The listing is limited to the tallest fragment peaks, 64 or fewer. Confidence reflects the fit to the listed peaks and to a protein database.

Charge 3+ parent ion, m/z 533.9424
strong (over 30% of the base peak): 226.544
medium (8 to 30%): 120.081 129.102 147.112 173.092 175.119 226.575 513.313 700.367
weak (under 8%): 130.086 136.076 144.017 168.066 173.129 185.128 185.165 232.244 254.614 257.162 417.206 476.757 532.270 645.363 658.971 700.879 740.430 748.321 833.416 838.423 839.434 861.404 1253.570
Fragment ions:
m/z 175.119: y1
m/z 513.313: y4
m/z 257.162: y4(2+)
m/z 700.367: y11(2+)
m/z 748.321: b6
m/z 861.404: b7
m/z 173.092: a2
m/z 833.416: a7
m/z 120.081: imm(F)
Peptide: AEEFRDLPEPLQR
Est. probability: 90%
Modifications: none
Theoretical neutral mass: 1598.8053 Da
Intensity explained: 28%
Backbone bonds with an ion: 5 of 12
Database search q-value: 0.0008
Protein: Nuclear pore protein (FOMPIDRAFT_1051823, S8E3S0)
Residues: 781-793
Stretches of unproven order: A1-E2, E3-D6, P8-E9, P10-Q12

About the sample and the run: Organism of origin: Fomitopsis pinicola. The digest was prepared with trypsin. These spectra were measured on Orbitrap Exploris 480.